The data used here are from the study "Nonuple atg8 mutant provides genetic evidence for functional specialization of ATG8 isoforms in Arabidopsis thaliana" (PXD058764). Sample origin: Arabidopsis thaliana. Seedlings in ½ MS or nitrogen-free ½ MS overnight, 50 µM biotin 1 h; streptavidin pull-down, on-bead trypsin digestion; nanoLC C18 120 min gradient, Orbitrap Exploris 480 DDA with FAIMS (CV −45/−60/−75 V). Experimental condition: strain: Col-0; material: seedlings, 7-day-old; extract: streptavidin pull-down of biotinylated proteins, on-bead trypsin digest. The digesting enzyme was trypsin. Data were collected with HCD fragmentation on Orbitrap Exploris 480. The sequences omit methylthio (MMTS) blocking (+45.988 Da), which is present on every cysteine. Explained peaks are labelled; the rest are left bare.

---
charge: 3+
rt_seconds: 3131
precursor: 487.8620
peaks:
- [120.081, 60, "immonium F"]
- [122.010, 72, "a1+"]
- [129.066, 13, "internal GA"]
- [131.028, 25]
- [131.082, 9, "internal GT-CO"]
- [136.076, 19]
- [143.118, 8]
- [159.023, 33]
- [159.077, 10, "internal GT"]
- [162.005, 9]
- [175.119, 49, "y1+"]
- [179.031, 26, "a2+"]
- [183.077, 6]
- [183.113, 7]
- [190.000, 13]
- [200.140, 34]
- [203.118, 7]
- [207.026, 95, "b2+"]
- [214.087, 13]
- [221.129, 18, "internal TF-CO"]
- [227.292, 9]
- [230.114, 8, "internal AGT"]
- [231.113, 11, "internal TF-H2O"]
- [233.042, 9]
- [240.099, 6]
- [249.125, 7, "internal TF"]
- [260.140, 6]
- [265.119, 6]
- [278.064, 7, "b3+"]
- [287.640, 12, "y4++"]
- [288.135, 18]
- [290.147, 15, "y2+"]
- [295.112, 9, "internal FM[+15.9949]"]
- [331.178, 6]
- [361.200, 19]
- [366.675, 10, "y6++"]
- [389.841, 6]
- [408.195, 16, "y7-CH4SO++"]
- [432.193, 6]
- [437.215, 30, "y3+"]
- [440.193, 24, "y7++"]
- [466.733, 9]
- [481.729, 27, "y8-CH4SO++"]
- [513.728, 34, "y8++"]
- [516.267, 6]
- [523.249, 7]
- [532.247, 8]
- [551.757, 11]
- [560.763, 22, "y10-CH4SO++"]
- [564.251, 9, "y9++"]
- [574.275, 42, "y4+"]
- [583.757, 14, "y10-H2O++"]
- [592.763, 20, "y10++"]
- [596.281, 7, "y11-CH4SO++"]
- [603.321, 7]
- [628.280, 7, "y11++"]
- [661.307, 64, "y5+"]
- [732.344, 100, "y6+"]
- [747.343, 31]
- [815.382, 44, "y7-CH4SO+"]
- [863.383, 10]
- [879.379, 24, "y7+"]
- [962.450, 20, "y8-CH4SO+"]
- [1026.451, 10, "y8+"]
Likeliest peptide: CGAGTFM[+15.9949]ASHFDR
Confidence: 99%
Modifications: oxidation on M7
Molecular formula: C60H88N18O19S3
Explained intensity: 73%
Cleavages seen: 11 of 12
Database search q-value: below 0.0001
Observed mass: 1460.564 Da
Termini: one end was not made by the enzyme